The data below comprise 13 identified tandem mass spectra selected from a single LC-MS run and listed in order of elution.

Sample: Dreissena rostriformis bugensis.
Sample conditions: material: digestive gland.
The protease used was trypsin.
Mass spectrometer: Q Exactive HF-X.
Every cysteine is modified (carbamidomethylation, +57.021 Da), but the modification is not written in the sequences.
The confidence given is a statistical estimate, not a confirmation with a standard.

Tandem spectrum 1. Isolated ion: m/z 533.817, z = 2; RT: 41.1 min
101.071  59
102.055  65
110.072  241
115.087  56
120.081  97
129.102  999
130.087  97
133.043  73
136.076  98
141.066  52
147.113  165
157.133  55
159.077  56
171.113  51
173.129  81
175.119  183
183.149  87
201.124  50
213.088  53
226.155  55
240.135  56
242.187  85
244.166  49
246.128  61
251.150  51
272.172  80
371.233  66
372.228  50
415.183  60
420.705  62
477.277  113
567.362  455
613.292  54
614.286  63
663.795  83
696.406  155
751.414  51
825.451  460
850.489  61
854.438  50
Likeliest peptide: LKEEPVVPR
Reliability: confident, 99%
Matched intensity: 34%
Explained peaks: 102.055 (immonium E), 175.119 (y1), 242.187 (b2), 272.172 (y2), 371.233 (b3), 477.277 (y8^2), 567.362 (y5), 696.406 (b6), 825.451 (y7)

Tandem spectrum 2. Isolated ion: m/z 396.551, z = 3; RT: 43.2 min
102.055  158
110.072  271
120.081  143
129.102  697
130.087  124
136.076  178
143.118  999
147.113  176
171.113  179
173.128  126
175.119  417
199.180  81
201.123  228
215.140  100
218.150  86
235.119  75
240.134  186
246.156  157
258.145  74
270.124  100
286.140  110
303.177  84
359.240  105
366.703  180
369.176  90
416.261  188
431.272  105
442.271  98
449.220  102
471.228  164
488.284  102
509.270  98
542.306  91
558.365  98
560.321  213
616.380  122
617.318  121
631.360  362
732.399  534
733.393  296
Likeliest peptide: GLDGLTAEQKR
Reliability: confident, 99%
Matched intensity: 42%
Explained peaks: 102.055 (immonium E), 143.118 (a2), 171.113 (b2), 175.119 (y1), 215.140 (LT internal), 258.145 (a3), 286.140 (b3), 366.703 (y6^2), 431.272 (y3), 509.270 (y9^2), 542.306 (y4-H2O), 560.321 (y4), 732.399 (y6)

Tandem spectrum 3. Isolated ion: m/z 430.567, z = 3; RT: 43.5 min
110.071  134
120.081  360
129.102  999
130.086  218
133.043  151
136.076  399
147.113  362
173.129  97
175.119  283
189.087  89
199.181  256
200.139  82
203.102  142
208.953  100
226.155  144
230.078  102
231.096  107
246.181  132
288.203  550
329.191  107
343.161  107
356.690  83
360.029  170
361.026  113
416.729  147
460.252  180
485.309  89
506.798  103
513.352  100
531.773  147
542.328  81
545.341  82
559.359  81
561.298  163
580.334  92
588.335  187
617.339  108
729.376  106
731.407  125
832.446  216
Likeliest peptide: KLVSGGCDNLVK
Reliability: fairly confident, 90%
Matched intensity: 30%
Explained peaks: 129.102 (y1-H2O), 130.086 (y1-NH3), 133.043 (immonium C(cam)), 147.113 (y1), 246.181 (y2), 485.309 (b5), 542.328 (b6), 588.335 (y5)

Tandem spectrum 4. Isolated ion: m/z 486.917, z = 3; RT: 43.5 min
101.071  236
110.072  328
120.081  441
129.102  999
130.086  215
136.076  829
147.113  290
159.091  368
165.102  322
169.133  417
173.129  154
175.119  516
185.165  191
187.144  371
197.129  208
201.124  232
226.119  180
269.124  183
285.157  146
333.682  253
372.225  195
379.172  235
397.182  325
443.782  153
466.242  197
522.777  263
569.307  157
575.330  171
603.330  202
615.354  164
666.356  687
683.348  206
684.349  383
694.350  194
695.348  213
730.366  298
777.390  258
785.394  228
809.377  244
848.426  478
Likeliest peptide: QGGATPVASDWNKK
Reliability: fairly confident, 90%
Matched intensity: 31%
Explained peaks: 101.071 (a1), 129.102 (y1-H2O), 130.086 (y1-NH3), 147.113 (y1), 159.091 (immonium W), 372.225 (y3-NH3), 397.182 (b5-H2O), 522.777 (y9^2), 575.330 (y4), 777.390 (y6), 848.426 (y7)

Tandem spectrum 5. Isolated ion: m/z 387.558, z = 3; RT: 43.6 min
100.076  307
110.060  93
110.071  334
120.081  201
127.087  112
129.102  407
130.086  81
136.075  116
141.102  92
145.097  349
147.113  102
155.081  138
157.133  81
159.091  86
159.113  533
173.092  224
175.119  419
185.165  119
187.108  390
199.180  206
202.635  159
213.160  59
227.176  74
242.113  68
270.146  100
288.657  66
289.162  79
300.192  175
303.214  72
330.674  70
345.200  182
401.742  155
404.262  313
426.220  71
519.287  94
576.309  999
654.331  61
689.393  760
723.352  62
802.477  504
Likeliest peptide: ATSVLLGDTKR
Reliability: confident, 99%
Matched intensity: 71%
Explained peaks: 145.097 (a2), 155.081 (b2-H2O), 159.113 (SV-CO internal), 173.092 (b2), 175.119 (y1), 185.165 (VL-CO internal), 187.108 (SV internal), 199.180 (LL-CO internal), 202.635 (y3^2), 213.160 (VL internal), 227.176 (LL internal), 242.113 (b3-H2O), 288.657 (y5^2), 300.192 (SVL internal), 303.214 (y2), 345.200 (y6^2), 401.742 (y7^2), 404.262 (y3), 519.287 (y4), 576.309 (y5), 689.393 (y6), 802.477 (y7)

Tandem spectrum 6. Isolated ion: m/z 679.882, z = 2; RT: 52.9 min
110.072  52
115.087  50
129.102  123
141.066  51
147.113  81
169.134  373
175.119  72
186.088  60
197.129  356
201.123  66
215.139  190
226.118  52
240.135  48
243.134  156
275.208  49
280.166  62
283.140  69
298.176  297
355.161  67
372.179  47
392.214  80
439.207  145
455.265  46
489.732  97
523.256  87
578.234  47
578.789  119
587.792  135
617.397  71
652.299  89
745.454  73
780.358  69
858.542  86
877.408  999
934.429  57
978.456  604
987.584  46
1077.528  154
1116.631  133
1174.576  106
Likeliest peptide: IEEELQTLQKK
Reliability: confident, 99%
Matched intensity: 19%
Explained peaks: 129.102 (y1-H2O), 147.113 (y1), 215.139 (a2), 243.134 (b2), 275.208 (y2), 372.179 (b3), 617.397 (y5), 745.454 (y6), 858.542 (y7), 987.584 (y8), 1116.631 (y9)

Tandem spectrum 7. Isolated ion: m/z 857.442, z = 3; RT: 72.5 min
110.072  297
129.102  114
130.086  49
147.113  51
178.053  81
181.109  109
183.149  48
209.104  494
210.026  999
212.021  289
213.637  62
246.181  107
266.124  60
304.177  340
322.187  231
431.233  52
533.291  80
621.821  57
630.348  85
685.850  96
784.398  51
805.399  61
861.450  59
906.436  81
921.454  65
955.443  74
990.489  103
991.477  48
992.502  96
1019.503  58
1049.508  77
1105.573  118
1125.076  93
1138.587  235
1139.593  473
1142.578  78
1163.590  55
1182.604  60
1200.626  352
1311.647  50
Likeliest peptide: HALPNSQIMLHQPLGGASGQATDVK
Reliability: confident, 99%
Matched intensity: 53%
Explained peaks: 110.072 (immonium H), 129.102 (y1-H2O), 130.086 (y1-NH3), 147.113 (y1), 181.109 (y3^2), 209.104 (b2), 246.181 (y2), 266.124 (HQ internal), 304.177 (b3-H2O), 322.187 (b3), 431.233 (b8^2), 533.291 (b5), 621.821 (b11^2), 685.850 (b12^2), 805.399 (y8), 861.450 (b8), 990.489 (y11), 992.502 (b9), 1019.503 (b20^2), 1105.573 (b10), 1125.076 (y22^2), 1182.604 (y13-H2O), 1200.626 (y13), 1311.647 (y14-NH3)

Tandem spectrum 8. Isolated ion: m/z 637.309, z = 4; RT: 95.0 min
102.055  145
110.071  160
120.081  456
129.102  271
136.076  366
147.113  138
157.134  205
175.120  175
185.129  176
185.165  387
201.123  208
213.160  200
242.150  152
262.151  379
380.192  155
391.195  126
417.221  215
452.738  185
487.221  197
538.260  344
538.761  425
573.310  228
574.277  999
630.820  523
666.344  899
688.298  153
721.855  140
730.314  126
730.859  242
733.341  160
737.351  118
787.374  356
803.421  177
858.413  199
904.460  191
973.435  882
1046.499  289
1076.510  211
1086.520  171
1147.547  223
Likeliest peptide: SGVSHYGVADLEALAGDTHKFESR
Reliability: confident, 99%
Matched intensity: 70%
Explained peaks: 102.055 (immonium E), 110.071 (immonium H), 120.081 (immonium F), 136.076 (immonium Y), 157.134 (AL-CO internal), 175.120 (y1), 185.129 (AL internal), 242.150 (LAG internal), 262.151 (y2), 391.195 (y3), 452.738 (y7^2), 487.221 (b10^2), 538.260 (y4), 538.761 (y9^2), 574.277 (y10^2), 630.820 (y11^2), 688.298 (b7), 721.855 (y13-H2O^2), 730.859 (y13^2), 787.374 (b8), 803.421 (y6), 858.413 (b9), 904.460 (y7), 973.435 (b10), 1076.510 (y9), 1086.520 (b11), 1147.547 (y10)

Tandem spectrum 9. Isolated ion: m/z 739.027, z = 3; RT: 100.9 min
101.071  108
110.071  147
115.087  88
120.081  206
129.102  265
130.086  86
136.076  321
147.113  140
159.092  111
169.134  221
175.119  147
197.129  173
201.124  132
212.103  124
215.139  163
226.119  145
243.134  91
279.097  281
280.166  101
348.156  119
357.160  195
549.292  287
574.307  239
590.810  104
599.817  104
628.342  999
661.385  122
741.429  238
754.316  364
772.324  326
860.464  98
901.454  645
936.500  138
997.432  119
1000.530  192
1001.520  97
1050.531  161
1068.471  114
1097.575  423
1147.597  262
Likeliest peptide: EIYHNDPQAPNDSLDFVLK
Reliability: fairly confident, 90%
Matched intensity: 39%
Explained peaks: 101.071 (immonium Q), 110.071 (immonium H), 120.081 (immonium F), 129.102 (y1-H2O), 130.086 (y1-NH3), 136.076 (immonium Y), 147.113 (y1), 215.139 (a2), 243.134 (b2), 574.307 (y10^2), 754.316 (b6-H2O), 772.324 (b6), 936.500 (y8), 997.432 (b8), 1050.531 (y9), 1068.471 (b9), 1147.597 (y10)

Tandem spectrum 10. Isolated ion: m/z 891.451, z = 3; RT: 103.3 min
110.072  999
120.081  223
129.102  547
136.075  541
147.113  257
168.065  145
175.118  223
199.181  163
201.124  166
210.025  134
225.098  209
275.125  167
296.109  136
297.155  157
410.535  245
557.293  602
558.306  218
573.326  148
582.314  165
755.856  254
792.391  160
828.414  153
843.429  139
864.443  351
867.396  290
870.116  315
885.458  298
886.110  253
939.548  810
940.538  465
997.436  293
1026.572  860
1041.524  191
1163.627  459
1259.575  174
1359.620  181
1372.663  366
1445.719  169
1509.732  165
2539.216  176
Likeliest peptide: RTFM(ox)GSVSDYVLHHSPVPVLVCR
Reliability: fairly confident, 90%
Matched intensity: 57%
Explained peaks: 110.072 (immonium H), 120.081 (immonium F), 136.075 (immonium Y), 175.118 (y1), 225.098 (HS internal), 275.125 (HH internal), 573.326 (y10-H2O^2), 582.314 (y10^2), 867.396 (b15^2), 870.116 (parent-CH4SO^3), 885.458 (parent-H2O^3), 939.548 (y8), 997.436 (b9), 1026.572 (y9), 1163.627 (y10), 1259.575 (b11), 1372.663 (b12), 1445.719 (b13-CH4SO), 1509.732 (b13)

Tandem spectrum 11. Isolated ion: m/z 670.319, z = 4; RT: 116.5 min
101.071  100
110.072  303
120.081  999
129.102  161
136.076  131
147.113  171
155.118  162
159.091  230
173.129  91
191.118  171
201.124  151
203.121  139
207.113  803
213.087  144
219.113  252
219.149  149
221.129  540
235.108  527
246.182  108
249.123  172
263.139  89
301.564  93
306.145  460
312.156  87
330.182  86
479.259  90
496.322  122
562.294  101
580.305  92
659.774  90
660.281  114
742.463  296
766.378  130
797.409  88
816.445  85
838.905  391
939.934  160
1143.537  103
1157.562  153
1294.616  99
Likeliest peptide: SFAFVTFSDPDVAHSLCGEDHIVK
Reliability: fairly confident, 90%
Matched intensity: 73%
Explained peaks: 110.072 (immonium H), 120.081 (immonium F), 129.102 (y1-H2O), 147.113 (y1), 173.129 (VT-CO internal), 191.118 (FA-CO internal), 201.124 (VT internal), 207.113 (a2), 213.087 (DP internal), 219.113 (FA internal), 221.129 (TF-CO internal), 235.108 (b2), 246.182 (y2), 249.123 (TF internal), 306.145 (b3), 312.156 (PDV internal), 496.322 (y4), 797.409 (y7), 838.905 (y15^2), 939.934 (y17^2), 1157.562 (y10), 1294.616 (y11)

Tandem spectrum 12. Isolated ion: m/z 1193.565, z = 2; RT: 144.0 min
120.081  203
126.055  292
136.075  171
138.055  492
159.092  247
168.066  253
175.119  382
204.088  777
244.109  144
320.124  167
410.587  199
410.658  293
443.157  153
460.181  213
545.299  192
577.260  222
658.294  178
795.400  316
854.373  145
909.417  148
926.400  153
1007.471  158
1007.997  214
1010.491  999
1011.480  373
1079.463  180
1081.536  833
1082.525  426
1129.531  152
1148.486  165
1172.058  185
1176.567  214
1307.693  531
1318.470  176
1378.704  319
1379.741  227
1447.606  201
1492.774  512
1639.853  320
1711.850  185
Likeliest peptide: WGTDESAFNAILASQSYEQLR
Reliability: confident, 99%
Matched intensity: 45%
Explained peaks: 120.081 (immonium F), 136.075 (immonium Y), 159.092 (immonium W), 175.119 (y1), 244.109 (b2), 460.181 (b4), 545.299 (y4), 795.400 (y6), 1010.491 (y8), 1079.463 (b10), 1081.536 (y9), 1307.693 (y11), 1492.774 (y13), 1639.853 (y14)

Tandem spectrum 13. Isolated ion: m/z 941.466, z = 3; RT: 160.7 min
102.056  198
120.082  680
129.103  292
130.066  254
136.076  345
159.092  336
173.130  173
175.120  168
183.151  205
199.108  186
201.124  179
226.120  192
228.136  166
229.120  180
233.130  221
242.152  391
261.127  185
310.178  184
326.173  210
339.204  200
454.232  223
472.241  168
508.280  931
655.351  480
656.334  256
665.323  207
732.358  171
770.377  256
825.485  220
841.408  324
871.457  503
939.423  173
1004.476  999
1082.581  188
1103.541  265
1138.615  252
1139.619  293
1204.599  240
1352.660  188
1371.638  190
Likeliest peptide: IQTEIM(ox)TNGPVEAAFTVYADFPTYK
Reliability: fairly confident, 90%
Matched intensity: 63%
Explained peaks: 102.056 (immonium E), 120.082 (immonium F), 129.103 (y1-H2O), 136.076 (immonium Y), 173.130 (TV-CO internal), 199.108 (PT internal), 201.124 (TV internal), 229.120 (VE internal), 242.152 (b2), 261.127 (IM(ox) internal), 310.178 (y2), 326.173 (b3-NH3), 454.232 (b4-H2O), 472.241 (b4), 508.280 (y4), 655.351 (y5), 732.358 (b6), 770.377 (y6), 841.408 (y7), 1004.476 (b9), 1103.541 (y9), 1204.599 (y10)